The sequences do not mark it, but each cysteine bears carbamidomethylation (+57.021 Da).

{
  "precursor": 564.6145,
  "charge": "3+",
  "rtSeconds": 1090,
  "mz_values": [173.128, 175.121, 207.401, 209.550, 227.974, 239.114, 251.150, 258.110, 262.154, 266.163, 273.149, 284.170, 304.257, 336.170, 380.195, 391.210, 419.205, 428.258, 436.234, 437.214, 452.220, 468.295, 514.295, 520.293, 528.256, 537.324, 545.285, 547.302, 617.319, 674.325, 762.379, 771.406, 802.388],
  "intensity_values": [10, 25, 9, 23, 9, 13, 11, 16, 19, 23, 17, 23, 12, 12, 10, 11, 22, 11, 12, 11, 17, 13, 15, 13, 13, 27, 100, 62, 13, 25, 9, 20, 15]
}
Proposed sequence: NPTHLAQQQEPWSR (0.90)
Monoisotopic mass: 1690.8176 Da
Bond coverage: 6 of 13
Peak identities: y_1 = 175.121; y_2 = 262.154; y_4²⁺ = 273.149; internal PTH = 336.170; b_8-NH3²⁺ = 437.214; internal PTHLA = 520.293; y_4-NH3 = 528.256; y_4 = 545.285; b_6-NH3 = 617.319; y_5 = 674.325; b_7 = 762.379; y_6 = 802.388

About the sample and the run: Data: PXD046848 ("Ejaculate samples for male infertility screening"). The sample derives from Homo sapiens. For digestion, trypsin was used. Spectra from Q Exactive HF.